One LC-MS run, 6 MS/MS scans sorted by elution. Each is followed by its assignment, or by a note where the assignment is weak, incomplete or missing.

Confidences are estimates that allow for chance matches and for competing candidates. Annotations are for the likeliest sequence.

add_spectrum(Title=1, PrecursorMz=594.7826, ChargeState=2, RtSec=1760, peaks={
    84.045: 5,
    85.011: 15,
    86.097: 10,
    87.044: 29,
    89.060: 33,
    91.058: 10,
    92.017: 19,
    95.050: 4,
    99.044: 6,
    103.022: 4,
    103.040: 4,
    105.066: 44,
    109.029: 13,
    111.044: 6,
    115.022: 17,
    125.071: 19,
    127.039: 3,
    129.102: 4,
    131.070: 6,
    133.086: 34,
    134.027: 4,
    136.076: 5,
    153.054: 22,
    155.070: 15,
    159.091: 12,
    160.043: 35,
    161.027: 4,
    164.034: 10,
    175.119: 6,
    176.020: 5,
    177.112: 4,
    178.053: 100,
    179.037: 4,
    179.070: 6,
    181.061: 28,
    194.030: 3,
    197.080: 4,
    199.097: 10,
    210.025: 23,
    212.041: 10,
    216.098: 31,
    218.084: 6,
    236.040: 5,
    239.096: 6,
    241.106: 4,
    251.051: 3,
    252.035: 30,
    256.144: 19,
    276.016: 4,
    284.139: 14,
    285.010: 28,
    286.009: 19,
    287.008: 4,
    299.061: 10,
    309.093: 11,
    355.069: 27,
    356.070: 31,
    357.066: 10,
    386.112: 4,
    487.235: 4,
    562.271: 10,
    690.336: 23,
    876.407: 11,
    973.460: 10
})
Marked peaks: 175.119 -> y1, 562.271 -> y4, 690.336 -> y5, 876.407 -> y6, 973.460 -> y7, 487.235 -> y7^2, 216.098 -> b2, 84.045 -> immonium Q-NH3, 86.097 -> immonium L/I, 159.091 -> immonium W
Likeliest peptide: SQPWQC(cam)NLR
Chance of being right: 0.90
Explained intensity: 13%
Neutral mass: 1187.551 Da

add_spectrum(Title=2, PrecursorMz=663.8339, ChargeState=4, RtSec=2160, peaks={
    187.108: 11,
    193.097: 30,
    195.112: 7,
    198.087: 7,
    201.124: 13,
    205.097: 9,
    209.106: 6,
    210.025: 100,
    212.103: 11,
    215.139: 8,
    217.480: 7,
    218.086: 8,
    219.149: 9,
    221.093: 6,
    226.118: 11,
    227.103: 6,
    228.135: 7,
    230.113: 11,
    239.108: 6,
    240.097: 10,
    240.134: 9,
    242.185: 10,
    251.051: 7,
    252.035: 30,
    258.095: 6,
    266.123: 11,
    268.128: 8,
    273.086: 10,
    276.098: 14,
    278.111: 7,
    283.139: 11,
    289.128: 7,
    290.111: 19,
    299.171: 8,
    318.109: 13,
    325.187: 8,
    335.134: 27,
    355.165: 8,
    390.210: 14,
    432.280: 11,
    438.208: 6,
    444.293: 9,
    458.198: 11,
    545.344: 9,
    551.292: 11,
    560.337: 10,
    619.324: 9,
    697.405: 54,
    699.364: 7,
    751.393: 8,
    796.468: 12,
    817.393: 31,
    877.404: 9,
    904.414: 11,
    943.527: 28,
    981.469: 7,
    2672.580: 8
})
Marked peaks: 432.280 -> y4, 560.337 -> y5, 697.405 -> y6, 796.468 -> y7, 943.527 -> y8, 751.393 -> y13^2, 335.134 -> b3, 242.185 -> y2-H2O, 699.364 -> y12-NH3^2, 318.109 -> b3-NH3, 278.111 -> internal GYG, 438.208 -> internal HQTA
Likeliest peptide: NGYGFINRNDSKEDVFVHQTAIK
Chance of being right: 0.90
Explained intensity: 25%
Neutral mass: 2651.306 Da

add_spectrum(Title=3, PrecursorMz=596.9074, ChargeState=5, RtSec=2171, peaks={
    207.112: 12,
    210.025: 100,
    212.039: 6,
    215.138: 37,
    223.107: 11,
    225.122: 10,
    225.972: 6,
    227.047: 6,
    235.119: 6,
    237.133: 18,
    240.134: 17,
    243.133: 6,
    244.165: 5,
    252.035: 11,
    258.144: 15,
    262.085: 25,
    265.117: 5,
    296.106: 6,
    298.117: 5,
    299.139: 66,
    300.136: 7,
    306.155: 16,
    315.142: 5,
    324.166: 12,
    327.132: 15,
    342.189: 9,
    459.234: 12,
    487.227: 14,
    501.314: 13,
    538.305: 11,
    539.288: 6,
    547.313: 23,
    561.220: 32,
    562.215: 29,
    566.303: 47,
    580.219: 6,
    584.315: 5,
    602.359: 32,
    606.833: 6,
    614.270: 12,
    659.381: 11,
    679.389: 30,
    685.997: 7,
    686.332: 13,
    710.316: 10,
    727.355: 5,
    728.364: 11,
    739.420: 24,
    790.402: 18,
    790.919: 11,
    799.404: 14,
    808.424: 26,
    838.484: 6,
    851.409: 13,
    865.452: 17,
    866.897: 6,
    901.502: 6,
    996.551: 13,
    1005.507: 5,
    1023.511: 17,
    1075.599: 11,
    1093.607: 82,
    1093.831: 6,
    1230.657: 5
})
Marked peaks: 501.314 -> y4, 602.359 -> y5, 739.420 -> y6, 838.484 -> y7, 996.551 -> y9, 1093.607 -> y10, 547.313 -> y10^2, 1230.657 -> y11, 243.133 -> b2, 584.315 -> b5, 1075.599 -> y10-H2O, 538.305 -> y10-H2O^2, 606.833 -> y11-H2O^2, 225.122 -> b2-H2O, 566.303 -> b5-H2O, 679.389 -> b6-H2O, 808.424 -> b7-H2O, 865.452 -> b8-H2O, 1023.511 -> b10-H2O, 215.138 -> a2, 240.134 -> internal TGV-H2O, 258.144 -> internal TGV, 306.155 -> internal SVH-H2O, 324.166 -> internal SVH, 342.189 -> internal ANR, 487.227 -> internal YSVH
Likeliest peptide: ELANRLEGTGVTC(cam)YSVHPGTVHTNLVR
Chance of being right: 0.90
Explained intensity: 48%
Source protein: Dehydrogenase/reductase (SDR family) member 13 L homeolog (dhrs13.L, Q640J1)
Neutral mass: 2979.501 Da

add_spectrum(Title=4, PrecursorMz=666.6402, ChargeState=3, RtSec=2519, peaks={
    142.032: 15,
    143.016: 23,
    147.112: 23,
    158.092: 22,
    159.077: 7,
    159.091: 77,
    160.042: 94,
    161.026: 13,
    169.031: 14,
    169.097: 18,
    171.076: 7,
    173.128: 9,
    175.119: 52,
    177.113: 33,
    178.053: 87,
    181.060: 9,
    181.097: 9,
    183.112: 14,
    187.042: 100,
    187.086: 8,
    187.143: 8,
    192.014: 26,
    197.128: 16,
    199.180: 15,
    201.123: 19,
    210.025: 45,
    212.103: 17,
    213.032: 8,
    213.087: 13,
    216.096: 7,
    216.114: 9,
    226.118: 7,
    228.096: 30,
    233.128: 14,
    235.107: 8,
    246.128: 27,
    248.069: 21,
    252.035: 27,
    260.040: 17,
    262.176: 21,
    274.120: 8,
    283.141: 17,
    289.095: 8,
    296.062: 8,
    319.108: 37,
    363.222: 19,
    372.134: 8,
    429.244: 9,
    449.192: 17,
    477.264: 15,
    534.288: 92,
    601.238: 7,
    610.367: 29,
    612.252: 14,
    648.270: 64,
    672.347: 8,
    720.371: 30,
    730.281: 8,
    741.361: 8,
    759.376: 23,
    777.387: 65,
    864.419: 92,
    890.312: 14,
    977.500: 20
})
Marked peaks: no ion series assigned
Likeliest peptide: no peptide assigned
Neutral mass: 1996.899 Da

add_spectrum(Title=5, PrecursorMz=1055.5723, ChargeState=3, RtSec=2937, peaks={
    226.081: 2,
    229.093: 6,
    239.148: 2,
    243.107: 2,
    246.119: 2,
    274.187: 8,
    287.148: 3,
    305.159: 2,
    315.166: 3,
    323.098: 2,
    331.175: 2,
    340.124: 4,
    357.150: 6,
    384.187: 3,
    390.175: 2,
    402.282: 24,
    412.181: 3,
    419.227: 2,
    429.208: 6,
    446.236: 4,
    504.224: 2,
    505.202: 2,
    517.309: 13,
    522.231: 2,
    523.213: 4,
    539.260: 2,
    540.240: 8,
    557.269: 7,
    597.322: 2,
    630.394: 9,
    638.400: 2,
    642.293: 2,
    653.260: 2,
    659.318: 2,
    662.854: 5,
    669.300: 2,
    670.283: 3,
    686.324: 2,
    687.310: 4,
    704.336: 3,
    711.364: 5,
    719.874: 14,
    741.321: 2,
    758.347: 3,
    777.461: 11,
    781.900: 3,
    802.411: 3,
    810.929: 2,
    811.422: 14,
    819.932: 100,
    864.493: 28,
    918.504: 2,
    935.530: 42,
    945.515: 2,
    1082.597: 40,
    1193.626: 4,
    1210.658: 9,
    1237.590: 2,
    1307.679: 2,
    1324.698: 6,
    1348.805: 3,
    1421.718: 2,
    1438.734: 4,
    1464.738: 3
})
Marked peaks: no ion series assigned
Likeliest peptide: no peptide assigned
Neutral mass: 3163.695 Da

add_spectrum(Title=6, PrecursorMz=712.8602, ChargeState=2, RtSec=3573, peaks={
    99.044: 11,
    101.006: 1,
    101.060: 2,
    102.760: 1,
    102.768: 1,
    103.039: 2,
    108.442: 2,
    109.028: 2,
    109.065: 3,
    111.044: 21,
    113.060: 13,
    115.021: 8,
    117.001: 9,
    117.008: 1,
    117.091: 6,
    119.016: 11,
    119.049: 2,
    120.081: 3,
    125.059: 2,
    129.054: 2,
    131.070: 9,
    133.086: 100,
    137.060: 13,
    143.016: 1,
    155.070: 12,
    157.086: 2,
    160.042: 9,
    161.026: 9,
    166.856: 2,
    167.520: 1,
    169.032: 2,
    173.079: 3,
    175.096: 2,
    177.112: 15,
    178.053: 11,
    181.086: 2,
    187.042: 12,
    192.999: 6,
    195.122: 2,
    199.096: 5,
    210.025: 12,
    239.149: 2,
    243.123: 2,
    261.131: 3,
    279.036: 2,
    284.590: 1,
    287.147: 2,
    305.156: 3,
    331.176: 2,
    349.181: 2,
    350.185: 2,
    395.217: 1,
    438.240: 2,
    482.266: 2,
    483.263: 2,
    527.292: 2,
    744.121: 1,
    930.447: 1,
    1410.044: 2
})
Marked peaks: no ion series assigned
Likeliest peptide: no peptide assigned
Neutral mass: 1423.706 Da

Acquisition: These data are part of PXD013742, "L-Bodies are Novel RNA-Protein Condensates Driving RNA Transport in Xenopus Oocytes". Derived from Xenopus laevis. Sample details: material: oocyte lysate, cross-linked, size-exclusion void-volume fractions; time: stage II oocyte. The proteins underwent trypsin digestion. The peptides were measured on Q Exactive.